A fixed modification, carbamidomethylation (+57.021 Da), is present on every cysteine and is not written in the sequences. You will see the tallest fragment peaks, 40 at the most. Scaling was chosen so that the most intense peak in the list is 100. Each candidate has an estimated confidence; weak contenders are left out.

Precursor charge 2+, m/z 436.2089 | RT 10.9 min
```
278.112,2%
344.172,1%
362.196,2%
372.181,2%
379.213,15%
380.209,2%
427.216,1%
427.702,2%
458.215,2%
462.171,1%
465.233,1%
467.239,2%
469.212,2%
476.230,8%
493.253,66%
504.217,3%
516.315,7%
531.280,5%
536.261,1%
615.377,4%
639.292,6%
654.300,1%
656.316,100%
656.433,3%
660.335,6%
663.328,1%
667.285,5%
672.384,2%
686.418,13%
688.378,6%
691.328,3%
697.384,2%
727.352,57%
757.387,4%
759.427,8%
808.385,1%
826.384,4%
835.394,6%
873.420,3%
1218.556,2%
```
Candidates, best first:
- GSAYNFGR: near certain
Elemental formula: C38H54N12O12; Calculated monoisotopic mass: 870.3984 Da; Error: +5.5 ppm; Backbone bonds with an ion: 4 of 7; Observed mass: 870.403 Da
Fragment assignments:
internal YN: 278.112
y3: 379.213
y4-NH3: 476.230
y4: 493.253
y5-NH3: 639.292
y5: 656.316
y6: 727.352

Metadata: Sample origin: Phytophthora nicotianae. Sample details: material: zoospore flagella membrane fraction; time: zoospore stage; medium: V8 liquid medium, then 2% water agar for 7 days, zoospores released in water; extract: membrane-enriched (Mem-PER), SDS-PAGE gel band in-gel tryptic digest. Cleaved with trypsin. The peptides were measured on timsTOF Pro.